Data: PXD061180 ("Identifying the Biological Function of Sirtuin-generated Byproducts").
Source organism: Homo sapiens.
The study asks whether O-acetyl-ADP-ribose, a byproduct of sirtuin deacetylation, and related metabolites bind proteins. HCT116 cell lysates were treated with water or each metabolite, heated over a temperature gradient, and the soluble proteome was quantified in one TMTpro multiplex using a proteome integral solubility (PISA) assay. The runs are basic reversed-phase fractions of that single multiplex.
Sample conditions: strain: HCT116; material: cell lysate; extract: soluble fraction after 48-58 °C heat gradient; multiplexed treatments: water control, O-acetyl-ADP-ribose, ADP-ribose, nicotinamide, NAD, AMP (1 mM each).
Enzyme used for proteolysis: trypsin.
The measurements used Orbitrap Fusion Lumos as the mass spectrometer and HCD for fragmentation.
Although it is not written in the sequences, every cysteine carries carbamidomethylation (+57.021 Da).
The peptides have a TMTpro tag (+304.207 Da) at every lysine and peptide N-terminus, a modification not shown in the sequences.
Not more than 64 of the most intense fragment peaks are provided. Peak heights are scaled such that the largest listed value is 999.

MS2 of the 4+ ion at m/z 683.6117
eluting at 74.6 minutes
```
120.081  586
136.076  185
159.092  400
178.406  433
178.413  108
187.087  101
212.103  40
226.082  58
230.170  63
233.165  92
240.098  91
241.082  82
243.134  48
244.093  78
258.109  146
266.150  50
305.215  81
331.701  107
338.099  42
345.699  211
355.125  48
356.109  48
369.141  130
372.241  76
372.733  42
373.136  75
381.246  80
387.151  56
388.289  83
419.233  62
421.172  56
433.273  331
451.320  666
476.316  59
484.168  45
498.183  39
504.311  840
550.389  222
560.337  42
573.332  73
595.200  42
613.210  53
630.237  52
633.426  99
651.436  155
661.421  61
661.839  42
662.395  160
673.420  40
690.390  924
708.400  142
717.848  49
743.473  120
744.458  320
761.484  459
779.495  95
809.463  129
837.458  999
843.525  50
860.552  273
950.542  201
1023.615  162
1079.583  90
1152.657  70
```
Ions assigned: none made
Proposed peptide: none found
Observed mass: 2730.418 Da